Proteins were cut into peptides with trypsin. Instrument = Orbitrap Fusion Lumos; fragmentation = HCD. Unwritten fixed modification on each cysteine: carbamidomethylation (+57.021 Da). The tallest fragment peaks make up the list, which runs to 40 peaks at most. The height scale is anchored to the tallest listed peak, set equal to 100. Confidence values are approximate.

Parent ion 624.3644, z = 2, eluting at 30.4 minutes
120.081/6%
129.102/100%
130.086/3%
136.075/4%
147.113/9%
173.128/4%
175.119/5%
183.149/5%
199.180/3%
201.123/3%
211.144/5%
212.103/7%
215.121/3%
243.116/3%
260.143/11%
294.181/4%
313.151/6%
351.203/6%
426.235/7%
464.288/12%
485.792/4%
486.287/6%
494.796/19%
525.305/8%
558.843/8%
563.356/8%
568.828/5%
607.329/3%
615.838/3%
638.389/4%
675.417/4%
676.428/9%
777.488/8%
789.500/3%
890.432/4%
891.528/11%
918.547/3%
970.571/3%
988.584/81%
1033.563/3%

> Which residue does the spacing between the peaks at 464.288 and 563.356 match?
Between the peaks lies a gap of 99.068, matching valine (V), for which the residue mass is 99.068.

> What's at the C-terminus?
That is lysine (K).

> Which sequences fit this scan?
MKPNTLVLGFK
Estimated probability: 0.99
Lower-ranked matches: n/a

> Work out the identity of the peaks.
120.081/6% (imm F)
129.102/100% (y1-H2O)
130.086/3% (y1-NH3)
136.075/4% (n/a)
147.113/9% (y1)
173.128/4% (n/a)
175.119/5% (n/a)
183.149/5% (n/a)
199.180/3% (n/a)
201.123/3% (n/a)
211.144/5% (n/a)
212.103/7% (internal PN)
215.121/3% (n/a)
243.116/3% (b2-NH3)
260.143/11% (b2)
294.181/4% (y2)
313.151/6% (internal PNT)
351.203/6% (y3)
426.235/7% (internal PNTL)
464.288/12% (y4)
485.792/4% (y9-H2O++)
486.287/6% (y9-NH3++)
494.796/19% (y9++)
525.305/8% (internal PNTLV)
558.843/8% (y10++)
563.356/8% (y5)
568.828/5% (n/a)
607.329/3% (n/a)
615.838/3% (n/a)
638.389/4% (internal PNTLVL)
675.417/4% (n/a)
676.428/9% (n/a)
777.488/8% (y7)
789.500/3% (n/a)
890.432/4% (n/a)
891.528/11% (y8)
918.547/3% (n/a)
970.571/3% (y9-H2O)
988.584/81% (y9)
1033.563/3% (n/a)